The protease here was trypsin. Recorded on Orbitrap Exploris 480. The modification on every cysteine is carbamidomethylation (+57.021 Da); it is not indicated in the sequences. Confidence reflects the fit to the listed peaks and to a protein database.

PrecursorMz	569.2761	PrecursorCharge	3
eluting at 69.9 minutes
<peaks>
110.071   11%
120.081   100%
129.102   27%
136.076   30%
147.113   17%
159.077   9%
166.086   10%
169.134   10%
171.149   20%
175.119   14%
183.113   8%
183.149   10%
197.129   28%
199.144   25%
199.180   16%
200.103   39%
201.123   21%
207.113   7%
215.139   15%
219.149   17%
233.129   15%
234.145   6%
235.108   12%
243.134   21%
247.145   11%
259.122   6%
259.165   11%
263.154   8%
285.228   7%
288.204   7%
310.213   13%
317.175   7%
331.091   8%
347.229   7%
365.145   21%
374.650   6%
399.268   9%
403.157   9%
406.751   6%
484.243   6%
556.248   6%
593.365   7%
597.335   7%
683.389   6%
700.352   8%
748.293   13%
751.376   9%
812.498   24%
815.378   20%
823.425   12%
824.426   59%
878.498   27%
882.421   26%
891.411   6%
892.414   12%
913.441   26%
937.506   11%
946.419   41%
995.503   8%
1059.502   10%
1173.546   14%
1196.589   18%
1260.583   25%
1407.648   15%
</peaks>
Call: AQVFSNIMDMM[+15.9949]FKK [possible] / AQVFSNIMDM[+15.9949]MFKK [possible]
Localization is not certain.
Peak identities for the first candidate: immonium F at 120.08; y1-H2O+ at 129.10; y1+ at 147.11; b2+ at 200.10; y5+ at 700.35; y6-CH4SO+ at 751.38; y6+ at 815.38; y7-CH4SO+ at 882.42; y7+ at 946.42; y8-CH4SO+ at 995.50; y8+ at 1059.50; y9+ at 1173.55; y10+ at 1260.58; y11+ at 1407.65